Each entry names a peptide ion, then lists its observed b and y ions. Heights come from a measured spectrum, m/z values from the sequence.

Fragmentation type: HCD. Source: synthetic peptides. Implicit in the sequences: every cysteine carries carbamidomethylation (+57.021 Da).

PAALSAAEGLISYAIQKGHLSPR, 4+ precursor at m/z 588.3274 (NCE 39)
1356.738 Th, 86 [y12]
1269.706 Th, 55 [y11]
1106.643 Th, 161 [y10]
1035.606 Th, 233 [y9]
922.522 Th, 597 [y8]
884.989 Th, 36 [y16++]
881.473 Th, 110 [b10]
820.468 Th, 102 [y15++]
794.463 Th, 578 [y7]
791.957 Th, 46 [y14++]
768.389 Th, 567 [b9]
735.415 Th, 426 [y13++]
711.367 Th, 97 [b8]
678.873 Th, 1000 [y12++]
666.368 Th, 969 [y6]
635.357 Th, 419 [y11++]
609.347 Th, 228 [y5]
582.325 Th, 272 [b7]
553.825 Th, 555 [y10++]
547.314 Th, 27 [y15+++]
518.307 Th, 369 [y9++]
511.287 Th, 335 [b6]
472.288 Th, 261 [y4]
461.764 Th, 156 [y8++]
452.918 Th, 29 [y12+++]
440.250 Th, 150 [b5]
423.907 Th, 44 [y11+++]
397.735 Th, 131 [y7++]
369.552 Th, 29 [y10+++]
359.204 Th, 402 [y3]
353.218 Th, 248 [b4]
305.177 Th, 36 [y5++]
272.172 Th, 338 [y2]
240.134 Th, 677 [b3]
175.119 Th, 221 [y1]
169.097 Th, 303 [b2]

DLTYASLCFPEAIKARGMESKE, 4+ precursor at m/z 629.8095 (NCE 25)
1013.000 Th, 232 [b18++]
1012.501 Th, 215 [y18++]
976.982 Th, 206 [y17++]
933.466 Th, 116 [y16++]
876.924 Th, 349 [y15++]
796.909 Th, 250 [y14++]
764.383 Th, 156 [b7]
763.373 Th, 881 [y20+++]
729.691 Th, 684 [y19+++]
723.375 Th, 559 [y13++]
675.669 Th, 918 [b18+++]
675.336 Th, 1000 [y18+++]
651.657 Th, 607 [y17+++]
651.298 Th, 25 [b6]
622.646 Th, 277 [y16+++]
610.327 Th, 45 [y11++]
584.952 Th, 254 [y15+++]
574.808 Th, 35 [y10++]
564.266 Th, 90 [b5]
531.608 Th, 69 [y14+++]
518.266 Th, 61 [y9++]
493.229 Th, 36 [b4]
482.585 Th, 179 [y13+++]
454.219 Th, 21 [y8++]
363.187 Th, 30 [y3]
330.166 Th, 302 [b3]
276.155 Th, 20 [y2]
229.118 Th, 499 [b2]
148.060 Th, 292 [y1]

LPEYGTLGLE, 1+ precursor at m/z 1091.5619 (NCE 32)
978.478 Th, 419 [y9]
944.509 Th, 296 [b9]
831.425 Th, 742 [b8]
774.403 Th, 339 [b7]
752.383 Th, 364 [y7]
661.319 Th, 1000 [b6]
560.271 Th, 272 [b5]
503.250 Th, 411 [b4]
431.250 Th, 181 [y4]
340.187 Th, 919 [b3]
318.166 Th, 131 [y3]
261.145 Th, 125 [y2]
211.144 Th, 377 [b2]
148.060 Th, 117 [y1]

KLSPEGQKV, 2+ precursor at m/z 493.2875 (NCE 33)
868.489 Th, 83 [b8]
857.473 Th, 360 [y8]
744.389 Th, 1000 [y7]
740.394 Th, 327 [b7]
657.357 Th, 660 [y6]
612.335 Th, 77 [b6]
560.304 Th, 69 [y5]
555.314 Th, 103 [b5]
434.748 Th, 27 [b8++]
431.261 Th, 233 [y4]
374.240 Th, 30 [y3]
372.698 Th, 28 [y7++]
329.218 Th, 206 [b3]
329.182 Th, 50 [y6++]
246.181 Th, 318 [y2]
242.186 Th, 269 [b2]
118.086 Th, 45 [y1]

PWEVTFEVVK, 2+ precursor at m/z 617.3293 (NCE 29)
1136.599 Th, 441 [y9]
988.477 Th, 74 [b8]
950.519 Th, 1000 [y8]
889.409 Th, 114 [b7]
821.477 Th, 452 [y7]
760.366 Th, 52 [b6]
722.408 Th, 359 [y6]
621.361 Th, 113 [y5]
613.298 Th, 53 [b5]
568.803 Th, 84 [y9++]
512.250 Th, 171 [b4]
474.292 Th, 72 [y4]
413.182 Th, 460 [b3]
345.250 Th, 98 [y3]
284.139 Th, 930 [b2]
246.181 Th, 167 [y2]
147.113 Th, 250 [y1]

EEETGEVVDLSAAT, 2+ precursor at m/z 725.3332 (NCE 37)
988.411 Th, 519 [b9]
774.315 Th, 1000 [b7]
675.247 Th, 737 [b6]
259.092 Th, 604 [b2]
191.103 Th, 686 [y2]
120.066 Th, 878 [y1]

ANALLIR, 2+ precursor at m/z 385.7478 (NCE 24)
699.451 Th, 89 [y6]
585.408 Th, 842 [y5]
514.371 Th, 525 [y4]
483.293 Th, 6 [b5]
401.287 Th, 1000 [y3]
370.208 Th, 25 [b4]
350.229 Th, 23 [y6++]
293.208 Th, 10 [y5++]
288.203 Th, 192 [y2]
257.689 Th, 11 [y4++]
257.124 Th, 232 [b3]
186.087 Th, 544 [b2]
175.119 Th, 128 [y1]

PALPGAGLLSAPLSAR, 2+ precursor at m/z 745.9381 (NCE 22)
1322.779 Th, 8 [y14]
1316.757 Th, 3 [b15]
1209.695 Th, 262 [y13]
1112.642 Th, 22 [y12]
1055.621 Th, 13 [y11]
984.584 Th, 77 [y10]
948.551 Th, 35 [b11]
927.562 Th, 21 [y9]
877.514 Th, 36 [b10]
814.478 Th, 78 [y8]
790.482 Th, 62 [b9]
701.394 Th, 105 [y7]
677.398 Th, 58 [b8]
661.893 Th, 215 [y14++]
614.362 Th, 59 [y6]
605.351 Th, 1000 [y13++]
564.314 Th, 18 [b7]
543.325 Th, 69 [y5]
507.293 Th, 70 [b6]
436.255 Th, 11 [b5]
379.234 Th, 14 [b4]
333.188 Th, 6 [y3]
282.181 Th, 225 [b3]
246.156 Th, 3 [y2]
175.119 Th, 6 [y1]
169.097 Th, 87 [b2]

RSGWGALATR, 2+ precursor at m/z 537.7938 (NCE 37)
918.479 Th, 713 [y9]
900.469 Th, 274 [b9]
831.447 Th, 423 [y8]
799.421 Th, 377 [b8]
774.426 Th, 105 [y7]
728.384 Th, 513 [b7]
615.300 Th, 561 [b6]
588.346 Th, 329 [y6]
544.263 Th, 150 [b5]
531.325 Th, 86 [y5]
487.241 Th, 42 [b4]
460.288 Th, 81 [y4]
450.738 Th, 20 [b9++]
387.716 Th, 10 [y7++]
364.696 Th, 40 [b7++]
347.204 Th, 70 [y3]
308.154 Th, 50 [b6++]
301.162 Th, 33 [b3]
276.167 Th, 81 [y2]
244.140 Th, 44 [b2]
175.119 Th, 1000 [y1]

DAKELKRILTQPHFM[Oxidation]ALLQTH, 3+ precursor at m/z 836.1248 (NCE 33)
1530.875 Th, 12 [b13]
1296.763 Th, 86 [b11]
1210.604 Th, 13 [y10]
1176.149 Th, 16 [b20++]
1168.705 Th, 20 [b10]
1125.625 Th, 30 [b19++]
1067.657 Th, 22 [b9]
1061.596 Th, 51 [b18++]
1005.054 Th, 56 [b17++]
976.492 Th, 32 [y8]
948.512 Th, 51 [b16++]
912.993 Th, 52 [b15++]
839.475 Th, 96 [b14++]
829.424 Th, 33 [y7]
765.941 Th, 113 [b13++]
720.359 Th, 14 [y12++]
697.412 Th, 38 [b12++]
682.388 Th, 36 [y6]
648.885 Th, 106 [b11++]
611.351 Th, 37 [y5]
605.805 Th, 69 [y10++]
584.856 Th, 13 [b10++]
557.293 Th, 34 [b5]
534.332 Th, 24 [b9++]
498.267 Th, 52 [y4]
477.790 Th, 9 [b8++]
444.209 Th, 46 [b4]
421.248 Th, 9 [b7++]
385.183 Th, 56 [y3]
343.198 Th, 8 [b6++]
315.166 Th, 14 [b3]
257.124 Th, 326 [y2]
187.071 Th, 11 [b2]
156.077 Th, 1000 [y1]